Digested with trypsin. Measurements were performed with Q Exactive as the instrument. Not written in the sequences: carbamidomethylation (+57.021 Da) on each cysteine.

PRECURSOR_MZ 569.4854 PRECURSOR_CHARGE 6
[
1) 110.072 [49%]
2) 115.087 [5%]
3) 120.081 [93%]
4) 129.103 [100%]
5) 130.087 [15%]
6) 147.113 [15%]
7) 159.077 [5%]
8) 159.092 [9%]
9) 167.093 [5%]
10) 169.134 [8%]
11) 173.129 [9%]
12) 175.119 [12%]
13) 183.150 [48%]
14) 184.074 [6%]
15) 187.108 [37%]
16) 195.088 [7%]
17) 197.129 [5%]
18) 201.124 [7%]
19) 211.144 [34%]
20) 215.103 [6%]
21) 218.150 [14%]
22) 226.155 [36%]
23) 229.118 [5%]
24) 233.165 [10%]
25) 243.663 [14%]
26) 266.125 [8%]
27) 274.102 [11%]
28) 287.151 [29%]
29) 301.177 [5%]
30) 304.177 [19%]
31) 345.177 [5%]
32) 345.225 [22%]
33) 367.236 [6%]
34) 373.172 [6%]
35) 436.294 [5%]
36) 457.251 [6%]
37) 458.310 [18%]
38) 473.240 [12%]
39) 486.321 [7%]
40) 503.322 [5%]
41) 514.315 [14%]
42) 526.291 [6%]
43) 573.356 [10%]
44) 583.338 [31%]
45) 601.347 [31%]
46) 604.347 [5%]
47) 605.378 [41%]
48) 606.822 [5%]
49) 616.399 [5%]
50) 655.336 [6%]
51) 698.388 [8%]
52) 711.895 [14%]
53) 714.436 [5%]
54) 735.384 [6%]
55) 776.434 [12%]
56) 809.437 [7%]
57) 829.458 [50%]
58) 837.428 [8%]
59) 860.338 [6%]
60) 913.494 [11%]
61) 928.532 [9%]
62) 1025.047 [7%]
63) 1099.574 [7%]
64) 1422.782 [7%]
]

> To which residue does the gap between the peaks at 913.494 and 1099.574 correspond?
The gap is 186.080, which matches tryptophan (W), residue mass 186.079.

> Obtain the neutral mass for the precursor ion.
Multiplying (m/z − 1.00728) by 6 gives a neutral mass of 3410.869 Da.

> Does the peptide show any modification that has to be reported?
No modification to report.

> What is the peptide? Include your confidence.
- FRPLSLDVPKPLFDVAGHPIIWHCLTAIAK 0.99

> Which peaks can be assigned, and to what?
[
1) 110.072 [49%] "imm H"
2) 115.087 [5%] "?"
3) 120.081 [93%] "imm F"
4) 129.103 [100%] "y1-H2O"
5) 130.087 [15%] "y1-NH3"
6) 147.113 [15%] "y1"
7) 159.077 [5%] "?"
8) 159.092 [9%] "imm W"
9) 167.093 [5%] "int GH-CO"
10) 169.134 [8%] "int VP-CO"
11) 173.129 [9%] "?"
12) 175.119 [12%] "?"
13) 183.150 [48%] "int PL-CO"
14) 184.074 [6%] "?"
15) 187.108 [37%] "int DV-CO"
16) 195.088 [7%] "int GH"
17) 197.129 [5%] "int VP"
18) 201.124 [7%] "y2-NH3"
19) 211.144 [34%] "int PL"
20) 215.103 [6%] "int DV"
21) 218.150 [14%] "y2"
22) 226.155 [36%] "int PK"
23) 229.118 [5%] "int LD"
24) 233.165 [10%] "?"
25) 243.663 [14%] "?"
26) 266.125 [8%] "int AGH"
27) 274.102 [11%] "?"
28) 287.151 [29%] "b2-NH3"
29) 301.177 [5%] "b5++"
30) 304.177 [19%] "b2"
31) 345.177 [5%] "?"
32) 345.225 [22%] "?"
33) 367.236 [6%] "?"
34) 373.172 [6%] "?"
35) 436.294 [5%] "int PKPL"
36) 457.251 [6%] "y8++"
37) 458.310 [18%] "?"
38) 473.240 [12%] "int PLFD"
39) 486.321 [7%] "a4"
40) 503.322 [5%] "y5"
41) 514.315 [14%] "b4"
42) 526.291 [6%] "int PLSLD"
43) 573.356 [10%] "a5"
44) 583.338 [31%] "b5-H2O"
45) 601.347 [31%] "b5"
46) 604.347 [5%] "?"
47) 605.378 [41%] "?"
48) 606.822 [5%] "?"
49) 616.399 [5%] "y6"
50) 655.336 [6%] "?"
51) 698.388 [8%] "int PKPLFD"
52) 711.895 [14%] "y12++"
53) 714.436 [5%] "b6"
54) 735.384 [6%] "?"
55) 776.434 [12%] "y7"
56) 809.437 [7%] "?"
57) 829.458 [50%] "b7"
58) 837.428 [8%] "?"
59) 860.338 [6%] "?"
60) 913.494 [11%] "y8"
61) 928.532 [9%] "b8"
62) 1025.047 [7%] "y18++"
63) 1099.574 [7%] "y9"
64) 1422.782 [7%] "?"
]

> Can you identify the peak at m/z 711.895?
You are looking at y12++ at m/z 711.895, which corresponds to the last 12 residues (PIIWHCLTAIAK), charge 2+.

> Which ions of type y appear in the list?
y1, y2, y5, y6, y7, y8, y9, y12 and y18.